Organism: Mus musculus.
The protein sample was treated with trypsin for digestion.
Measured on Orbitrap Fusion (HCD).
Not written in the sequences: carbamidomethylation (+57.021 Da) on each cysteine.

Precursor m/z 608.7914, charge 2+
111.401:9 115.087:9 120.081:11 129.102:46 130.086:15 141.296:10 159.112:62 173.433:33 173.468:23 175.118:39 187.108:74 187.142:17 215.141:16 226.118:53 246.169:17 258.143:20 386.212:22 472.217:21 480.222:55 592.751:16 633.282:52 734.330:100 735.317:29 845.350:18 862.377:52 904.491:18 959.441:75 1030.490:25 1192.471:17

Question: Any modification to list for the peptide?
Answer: No.

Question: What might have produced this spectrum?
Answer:
  SVAPQTSCPNR - very high, 99%

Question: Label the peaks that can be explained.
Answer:
- y1 +R, 175.118
- y3 +PN, 386.212
- y5 +SC, 633.282
- y6 +T, 734.330
- y7 +Q, 862.377
- y8 +P, 959.441
- y8^2, 480.222
- y9 +A, 1030.490
- b2 +SV, 187.108
- b3 +A, 258.143
- y7-NH3, 845.350
- a2, 159.112
- int PQ, 226.118

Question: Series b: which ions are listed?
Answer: b2 and b3.